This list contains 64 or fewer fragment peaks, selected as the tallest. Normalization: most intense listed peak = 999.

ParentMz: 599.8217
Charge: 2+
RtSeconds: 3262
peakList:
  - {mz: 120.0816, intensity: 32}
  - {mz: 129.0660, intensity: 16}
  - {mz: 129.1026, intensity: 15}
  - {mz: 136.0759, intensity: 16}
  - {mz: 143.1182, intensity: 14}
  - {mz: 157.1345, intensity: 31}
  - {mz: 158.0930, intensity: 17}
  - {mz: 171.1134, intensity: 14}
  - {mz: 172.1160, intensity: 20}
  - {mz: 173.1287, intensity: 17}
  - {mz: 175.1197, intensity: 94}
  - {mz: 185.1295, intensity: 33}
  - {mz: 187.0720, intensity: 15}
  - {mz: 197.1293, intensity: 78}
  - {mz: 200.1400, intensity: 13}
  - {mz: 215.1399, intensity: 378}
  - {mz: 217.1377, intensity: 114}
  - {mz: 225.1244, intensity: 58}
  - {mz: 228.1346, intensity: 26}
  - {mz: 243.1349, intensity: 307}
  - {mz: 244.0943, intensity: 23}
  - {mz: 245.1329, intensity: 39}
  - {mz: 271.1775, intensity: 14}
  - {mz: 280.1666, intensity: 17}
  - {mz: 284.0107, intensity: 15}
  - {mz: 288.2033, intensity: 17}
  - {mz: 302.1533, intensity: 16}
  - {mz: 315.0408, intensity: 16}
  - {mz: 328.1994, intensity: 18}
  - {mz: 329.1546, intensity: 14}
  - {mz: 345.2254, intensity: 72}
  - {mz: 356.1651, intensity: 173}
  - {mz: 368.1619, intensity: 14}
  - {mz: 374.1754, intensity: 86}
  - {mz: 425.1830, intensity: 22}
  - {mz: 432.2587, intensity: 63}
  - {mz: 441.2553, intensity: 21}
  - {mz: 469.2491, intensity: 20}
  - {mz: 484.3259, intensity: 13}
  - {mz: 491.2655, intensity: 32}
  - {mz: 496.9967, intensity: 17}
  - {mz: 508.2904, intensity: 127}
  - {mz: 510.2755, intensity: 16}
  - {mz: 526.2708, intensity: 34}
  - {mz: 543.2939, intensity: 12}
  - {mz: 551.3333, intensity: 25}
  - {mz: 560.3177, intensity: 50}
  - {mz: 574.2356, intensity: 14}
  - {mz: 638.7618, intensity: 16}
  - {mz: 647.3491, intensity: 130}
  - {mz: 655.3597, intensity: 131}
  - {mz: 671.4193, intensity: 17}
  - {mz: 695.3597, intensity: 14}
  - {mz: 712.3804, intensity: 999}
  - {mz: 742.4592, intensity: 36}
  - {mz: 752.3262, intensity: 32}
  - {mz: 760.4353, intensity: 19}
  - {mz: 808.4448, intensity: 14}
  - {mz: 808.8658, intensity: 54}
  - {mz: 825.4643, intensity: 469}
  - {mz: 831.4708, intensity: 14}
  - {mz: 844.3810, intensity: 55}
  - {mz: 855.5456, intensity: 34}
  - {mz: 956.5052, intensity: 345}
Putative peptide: ELMLGFYGIR
Match probability: 0.99
Next best: none in contention
Mass error: +6.0 ppm
Source protein: Opioid growth factor receptor (OGFR, Q9NZT2)
Residues: 172-181
Organism: Homo sapiens
Measured neutral mass: 1197.629 Da
Residues the ladder does not order: E1-L2
Interpreted peaks: 712.3804: y6 | 825.4643: y7 | 215.1399: a2 | 956.5052: y8 | 243.1349: b2 | 356.1651: b3-H2O | 655.3597: y5 | 508.2904: y4 | 217.1377: int(LM-CO) | 175.1197: y1 | 374.1754: b3 | 345.2254: y3 | 225.1244: b2-H2O | 245.1329: int(LM) | 526.2708: b5-H2O | 120.0816: Imm-F | 491.2655: y4-NH3 | 425.1830: int(GFYG) | 469.2491: b4-H2O | 328.1994: y3-NH3 | 158.0930: y1-NH3 | 288.2033: y2 | 136.0759: Imm-Y | 302.1533: int(MLG) | 808.4448: y7-NH3 | 171.1134: int(LG) | 368.1619: int(GFY) | 143.1182: int(LG-CO) | 271.1775: y2-NH3 | 695.3597: y6-NH3

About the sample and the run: The sample was sourced from Homo sapiens. The fragments were produced by HCD.